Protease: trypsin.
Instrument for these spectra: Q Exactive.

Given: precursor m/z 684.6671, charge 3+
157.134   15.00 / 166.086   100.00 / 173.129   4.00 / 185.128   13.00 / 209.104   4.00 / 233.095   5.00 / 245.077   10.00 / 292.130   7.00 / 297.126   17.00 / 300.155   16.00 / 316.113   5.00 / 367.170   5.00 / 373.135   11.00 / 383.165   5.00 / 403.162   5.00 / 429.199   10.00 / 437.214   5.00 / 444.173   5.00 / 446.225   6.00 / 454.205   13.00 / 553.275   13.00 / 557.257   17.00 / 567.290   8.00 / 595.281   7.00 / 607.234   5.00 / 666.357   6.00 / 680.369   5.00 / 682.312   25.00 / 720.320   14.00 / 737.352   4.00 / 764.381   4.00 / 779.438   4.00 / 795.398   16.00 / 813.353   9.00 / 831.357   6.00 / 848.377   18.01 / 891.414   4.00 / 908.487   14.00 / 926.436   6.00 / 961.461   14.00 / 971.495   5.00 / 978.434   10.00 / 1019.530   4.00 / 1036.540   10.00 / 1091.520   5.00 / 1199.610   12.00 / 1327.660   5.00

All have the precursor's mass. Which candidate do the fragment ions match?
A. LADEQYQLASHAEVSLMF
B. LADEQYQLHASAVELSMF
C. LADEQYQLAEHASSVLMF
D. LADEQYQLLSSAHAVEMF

D, which is LADEQYQLLSSAHAVEMF. A count of matched b and y ions gives 10 for A, 10 for B, 11 for C and 13 for D.

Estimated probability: 0.90
Fragment assignments:
166.086 → y1
848.377 → b7
297.126 → y2
557.257 → b5
300.155 → b3
157.134 → a2
720.320 → b6
961.461 → b8
185.128 → b2
373.135 → internal-DEQ
245.077 → internal-DE
429.199 → b4
978.434 → y9
292.130 → internal-QY
831.357 → b7-NH3
316.113 → internal-ADE
367.170 → y6²⁺
383.165 → internal-SSAH
437.214 → internal-HAVE
444.173 → internal-ADEQ
1091.520 → y10
209.104 → internal-AH
764.381 → b14²⁺